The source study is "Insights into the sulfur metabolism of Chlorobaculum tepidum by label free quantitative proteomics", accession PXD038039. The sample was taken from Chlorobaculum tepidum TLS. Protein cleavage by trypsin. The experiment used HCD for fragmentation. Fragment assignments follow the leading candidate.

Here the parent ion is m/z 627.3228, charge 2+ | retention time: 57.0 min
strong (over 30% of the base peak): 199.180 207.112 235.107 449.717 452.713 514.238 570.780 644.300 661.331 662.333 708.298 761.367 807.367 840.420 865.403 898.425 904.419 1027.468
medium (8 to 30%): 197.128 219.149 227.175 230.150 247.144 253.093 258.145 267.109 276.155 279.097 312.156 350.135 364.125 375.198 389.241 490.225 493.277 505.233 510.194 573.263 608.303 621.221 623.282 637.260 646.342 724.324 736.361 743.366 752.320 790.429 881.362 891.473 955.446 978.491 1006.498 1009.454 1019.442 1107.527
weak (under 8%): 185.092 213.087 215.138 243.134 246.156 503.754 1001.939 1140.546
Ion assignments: [(276.155, "y2"), (389.241, "y3"), (646.342, "y5"), (761.367, "y6"), (898.425, "y7"), (449.717, "y7²⁺"), (1027.468, "y8"), (514.238, "y8²⁺"), (1140.546, "y9"), (570.780, "y9²⁺"), (227.175, "b2"), (493.277, "b4"), (608.303, "b5"), (736.361, "b6"), (865.403, "b7"), (978.491, "b8"), (1107.527, "b9"), (258.145, "y2-H2O"), (1009.454, "y8-H2O"), (505.233, "y8-H2O²⁺"), (199.180, "a2"), (510.194, "internal EHDQ")]
Potential peptides:
  LLEHDQELEK: firm, 99%
Modified residues: none
Formula: C54H88N14O20
Backbone bonds with an ion: 9 of 9
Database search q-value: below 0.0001
Observed mass: 1252.631 Da
Further peaks fit a co-eluting peptide: AYDPVAM[Oxidation]DEAR, 2+, precursor 627.28. Ions: b2 235.107, y2 246.156, b3 350.135, y3 375.198, y4 490.225, y5 637.260, y6 708.298, y7 807.367, y8 904.419, y9 1019.442